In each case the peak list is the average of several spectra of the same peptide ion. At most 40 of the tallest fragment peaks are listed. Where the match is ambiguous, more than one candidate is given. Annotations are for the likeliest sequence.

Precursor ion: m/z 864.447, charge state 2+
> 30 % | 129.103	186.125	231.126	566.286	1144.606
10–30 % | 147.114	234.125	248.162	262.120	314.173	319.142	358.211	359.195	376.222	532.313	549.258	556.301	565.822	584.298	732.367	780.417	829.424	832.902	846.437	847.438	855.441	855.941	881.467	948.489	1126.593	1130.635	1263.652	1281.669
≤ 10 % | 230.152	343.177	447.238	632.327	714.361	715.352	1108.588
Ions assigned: {"y1 +K": 147.114, "y2 +T": 248.162, "y3 +Q": 376.222, "y5 +GV": 532.313, "y7 +PW(diox)": 847.438, "y8 +T": 948.489, "y10 +PV": 1144.606, "y11 +H": 1281.669, "b2 +NF": 262.120, "b3 +G": 319.142, "b4 +K": 447.238, "b5 +H": 584.298, "b7 +PV": 780.417, "b8 +T": 881.467, "y1-H2O": 129.103, "y2-H2O": 230.152, "y3-H2O": 358.211, "y3-NH3": 359.195, "y6-H2O": 732.367, "y7-H2O": 829.424, "y10-H2O": 1126.593, "y11-H2O": 1263.652, "y11-H2O++": 632.327, "b5-H2O": 566.286, "a2": 234.125, "a5": 556.301, "parent-H2O++": 855.441, "parent-NH3++": 855.941, "int(GK)": 186.125}
Plausible peptides: {"NFGKHPVTPW(diox)GVQTK": "confident, 99%"}
Modified residues: dioxidation on W10
Molecular formula: C79H118N22O22
Monoisotopic mass: 1726.8791 Da
Share of listed intensity explained: 76%
Bond coverage: 10 of 14
Residues whose order the peaks leave open: N1-F2, P6-V7, P9-W10, G11-V12

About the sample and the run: Material from Escherichia coli was analysed. Tandem mass spectra were obtained by HCD.